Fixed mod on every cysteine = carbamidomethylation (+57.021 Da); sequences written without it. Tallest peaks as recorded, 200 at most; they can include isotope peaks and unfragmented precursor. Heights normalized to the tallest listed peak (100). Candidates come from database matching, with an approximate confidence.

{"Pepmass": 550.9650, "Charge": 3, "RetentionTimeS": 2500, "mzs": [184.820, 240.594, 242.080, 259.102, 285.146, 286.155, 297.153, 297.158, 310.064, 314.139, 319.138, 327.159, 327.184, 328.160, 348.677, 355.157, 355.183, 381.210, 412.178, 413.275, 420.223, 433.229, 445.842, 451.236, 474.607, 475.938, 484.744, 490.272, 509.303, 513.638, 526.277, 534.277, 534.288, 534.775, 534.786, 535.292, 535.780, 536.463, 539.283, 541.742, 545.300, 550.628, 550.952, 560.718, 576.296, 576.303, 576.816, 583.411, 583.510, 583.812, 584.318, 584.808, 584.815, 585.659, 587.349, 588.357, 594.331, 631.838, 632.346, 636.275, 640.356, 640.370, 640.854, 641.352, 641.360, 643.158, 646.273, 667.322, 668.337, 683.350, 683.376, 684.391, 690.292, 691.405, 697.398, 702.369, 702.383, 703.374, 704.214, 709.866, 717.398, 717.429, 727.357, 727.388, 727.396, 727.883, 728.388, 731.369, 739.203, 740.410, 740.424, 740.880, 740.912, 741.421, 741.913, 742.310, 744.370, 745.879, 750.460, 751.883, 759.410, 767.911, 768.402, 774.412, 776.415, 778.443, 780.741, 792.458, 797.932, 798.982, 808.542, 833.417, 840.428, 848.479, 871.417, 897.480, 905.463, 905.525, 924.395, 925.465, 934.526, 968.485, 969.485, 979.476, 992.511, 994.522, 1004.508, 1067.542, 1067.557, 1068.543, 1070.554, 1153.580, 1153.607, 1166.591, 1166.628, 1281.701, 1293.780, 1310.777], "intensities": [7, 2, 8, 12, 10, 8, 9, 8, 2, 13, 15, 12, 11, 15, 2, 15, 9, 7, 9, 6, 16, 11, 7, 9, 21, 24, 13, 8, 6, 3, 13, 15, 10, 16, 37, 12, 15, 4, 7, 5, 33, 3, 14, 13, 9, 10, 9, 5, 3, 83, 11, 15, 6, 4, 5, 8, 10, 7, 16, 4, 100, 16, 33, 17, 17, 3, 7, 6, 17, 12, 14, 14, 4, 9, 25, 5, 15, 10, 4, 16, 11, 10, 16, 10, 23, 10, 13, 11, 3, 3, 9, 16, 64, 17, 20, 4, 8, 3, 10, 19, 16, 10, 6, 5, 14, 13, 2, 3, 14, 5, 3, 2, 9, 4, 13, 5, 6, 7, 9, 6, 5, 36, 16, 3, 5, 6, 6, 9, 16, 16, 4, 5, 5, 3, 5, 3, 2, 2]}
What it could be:
  GNSILVVEHDEGIIR (secure)
Monoisotopic mass: 1649.8737 Da
Precursor error: -0.3 ppm
Protein match: UvrABC system protein A (NEF87_001183, A0ABY6HNL4)
Position in protein: 552-566
Taxon: Candidatus Lokiarchaeum
Observed mass: 1649.873 Da
Order not shown by the fragments: G1-N2, E11-R15
Ion assignments: 587.349: y5 | 702.383: y6 | 420.223: y7 2+ | 968.485: y8 | 484.744: y8 2+ | 1067.542: y9 | 534.277: y9 2+ | 1166.628: y10 | 583.812: y10 2+ | 640.356: y11 2+ | 740.424: y13 2+ | 259.102: b3 | 631.838: y11-NH3 2+ | 242.080: b3-NH3 | 355.157: b4-NH3 | 545.300: precursor-NH3 3+ | 413.275: int(SILV) | 534.775: y9 2+ 13C | 584.318: y10 2+ 13C | 584.815: y10 2+ 13C2 | 640.854: y11 2+ 13C | 641.352: y11 2+ 13C2 | 641.360: y11 2+ 13C2 | 969.485: y8 13C

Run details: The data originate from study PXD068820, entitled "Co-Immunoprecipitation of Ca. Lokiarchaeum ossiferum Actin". Organism(s): Candidatus Lokiarchaeum ossiferum. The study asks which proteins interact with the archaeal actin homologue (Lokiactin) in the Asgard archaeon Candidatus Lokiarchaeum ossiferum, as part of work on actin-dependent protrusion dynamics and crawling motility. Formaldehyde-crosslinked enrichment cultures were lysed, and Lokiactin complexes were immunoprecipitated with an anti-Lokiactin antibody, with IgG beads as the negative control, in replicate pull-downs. Sample details: material: formaldehyde-crosslinked cell lysate; treatment: anti-Lokiactin antibody pull-down; extract: immunoprecipitation, on-bead digest. enzyme=trypsin. Spectrometer: timsTOF HT.